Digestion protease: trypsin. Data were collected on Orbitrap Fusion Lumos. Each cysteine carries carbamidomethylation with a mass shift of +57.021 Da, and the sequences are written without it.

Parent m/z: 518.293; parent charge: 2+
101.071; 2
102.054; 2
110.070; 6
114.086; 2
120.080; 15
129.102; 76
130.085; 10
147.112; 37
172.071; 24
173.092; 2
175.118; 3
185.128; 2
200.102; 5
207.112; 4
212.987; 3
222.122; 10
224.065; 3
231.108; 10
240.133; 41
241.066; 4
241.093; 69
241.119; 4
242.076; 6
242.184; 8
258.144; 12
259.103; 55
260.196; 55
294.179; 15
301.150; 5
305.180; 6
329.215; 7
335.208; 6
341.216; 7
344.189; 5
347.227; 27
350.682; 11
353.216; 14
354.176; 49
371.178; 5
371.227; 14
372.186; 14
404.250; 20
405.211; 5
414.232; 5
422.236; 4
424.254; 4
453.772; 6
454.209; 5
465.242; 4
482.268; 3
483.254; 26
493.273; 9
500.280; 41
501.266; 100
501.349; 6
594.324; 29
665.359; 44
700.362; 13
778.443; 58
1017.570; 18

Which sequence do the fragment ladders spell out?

Since the precursor at m/z 518.293 has charge 2+, its neutral mass is 1034.571 Da.

Beginning at water plus a proton (19.018), read the y ions from the C-terminus:
y1 147.112: +128.094 = K
y2 294.179: +147.067 = F
y3 422.236: +128.057 = Q
y4 493.273: +71.037 = A
y5 594.324: +101.051 = T
y6 665.359: +71.035 = A
y7 778.443: +113.084 = L/I
Gap between the last y ion and the whole peptide (MH+): 257.14 = possibly A + W, or E + K, or R + T

Reading from the N-terminal end, the b series starts at a proton (1.007):
b2 258.144: +257.137 = possibly E + K, or R + T
b3 371.227: +113.083 = L/I

What the steps support is <257.137>LATAQFK; they leave the rest open. Leu and Ile weigh the same, so both are written L.

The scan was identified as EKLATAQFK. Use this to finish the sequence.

The gap of 257.137 is EK, calculated 257.138.
Calculated mass 1034.576 Da; observed 1034.571 Da.

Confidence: confident, 99%
Interpreted peaks:
147.112  y1+
294.179  y2+
422.236  y3+
493.273  y4+
594.324  y5+
665.359  y6+
778.443  y7+
453.772  y8++
258.144  b2+
371.227  b3+
129.102  y1-H2O+
130.085  y1-NH3+
405.211  y3-NH3+
240.133  b2-H2O+
241.119  b2-NH3+
353.216  b3-H2O+
424.254  b4-H2O+
102.054  a1+
301.150  int(TAQ)
372.186  int(ATAQ)
101.071  imm Q
120.080  imm F